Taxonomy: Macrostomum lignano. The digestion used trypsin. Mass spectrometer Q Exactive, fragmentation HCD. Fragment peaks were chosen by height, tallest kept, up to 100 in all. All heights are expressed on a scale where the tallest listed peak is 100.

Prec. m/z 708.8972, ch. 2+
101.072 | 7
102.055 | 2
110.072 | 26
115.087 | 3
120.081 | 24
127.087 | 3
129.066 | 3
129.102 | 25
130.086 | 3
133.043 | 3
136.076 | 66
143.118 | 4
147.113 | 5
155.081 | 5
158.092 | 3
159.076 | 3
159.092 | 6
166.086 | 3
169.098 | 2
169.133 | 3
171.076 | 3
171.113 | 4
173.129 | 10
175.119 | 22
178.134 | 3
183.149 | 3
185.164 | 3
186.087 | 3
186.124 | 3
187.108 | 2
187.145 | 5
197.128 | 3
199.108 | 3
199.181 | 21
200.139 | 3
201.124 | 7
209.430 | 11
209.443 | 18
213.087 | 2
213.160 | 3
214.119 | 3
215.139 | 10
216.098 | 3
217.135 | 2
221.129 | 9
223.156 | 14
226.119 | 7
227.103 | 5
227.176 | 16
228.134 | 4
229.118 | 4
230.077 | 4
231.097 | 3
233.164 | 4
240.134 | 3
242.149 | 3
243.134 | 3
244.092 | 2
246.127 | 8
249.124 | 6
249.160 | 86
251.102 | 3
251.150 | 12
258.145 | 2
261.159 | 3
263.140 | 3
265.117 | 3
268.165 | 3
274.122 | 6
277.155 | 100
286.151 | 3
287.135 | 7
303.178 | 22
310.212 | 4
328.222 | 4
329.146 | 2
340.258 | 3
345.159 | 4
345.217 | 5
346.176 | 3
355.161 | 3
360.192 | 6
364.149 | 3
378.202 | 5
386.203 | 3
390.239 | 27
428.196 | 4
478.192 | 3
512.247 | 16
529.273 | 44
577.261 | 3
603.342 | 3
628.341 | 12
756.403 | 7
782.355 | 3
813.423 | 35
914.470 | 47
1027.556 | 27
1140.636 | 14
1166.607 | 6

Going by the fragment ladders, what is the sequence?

The uncharged mass of the precursor at m/z 708.8972 (2+) is 1415.780 Da.

The y ions, taken from the C-terminus, build up from water plus a proton (19.018):
y1 175.119: +156.101 = R
y2 303.178: +128.059 = Q
y4 529.273: +226.095 = tentatively E + P, order unknown
y5 628.341: +99.068 = V
y6 756.403: +128.062 = Q
y7 813.423: +57.020 = G
y8 914.470: +101.047 = T
y9 1027.556: +113.086 = L/I
y10 1140.636: +113.080 = L/I
Between the last y ion and the whole peptide (MH+): 276.15 = tentatively L/I + Y, order unknown

The b series goes from the N-terminus, and its starting value is a proton (1.007):
b2 277.155: +276.148 = tentatively L/I + Y, order unknown
b3 390.239: +113.084 = L/I

That gives <gap 276.148>LLTGQV<gap 226.095>QR; these steps do not settle the rest. Read L as L or I.

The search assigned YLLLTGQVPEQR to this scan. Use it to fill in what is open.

YL weighs 276.147, for the gap of 276.148.
PE weighs 226.095, for the gap of 226.095.
Its calculated mass is 1415.777 Da, and the precursor gives 1415.780.

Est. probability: 99%
Fragment matches: 101.072 Imm-Q, 102.055 Imm-E, 136.076 Imm-Y, 158.092 y(1)-17, 159.076 internal TG, 169.133 internal VP-28, 175.119 y(1), 186.087 internal GQ, 187.145 internal LT-28, 197.128 internal VP, 199.108 internal PE-28, 199.181 internal LL-28, 200.139 internal QV-28, 215.139 internal LT, 227.103 internal PE, 227.176 internal LL, 228.134 internal QV, 249.160 a(2), 277.155 b(2), 286.151 y(2)-17, 287.135 internal TGQ, 303.178 y(2), 310.212 internal LLT-18, 328.222 internal LLT, 340.258 internal LLL, 355.161 internal PEQ, 386.203 internal TGQV, 390.239 b(3), 512.247 y(4)-17, 529.273 y(4), 628.341 y(5), 756.403 y(6), 813.423 y(7), 914.470 y(8), 1027.556 y(9), 1140.636 y(10)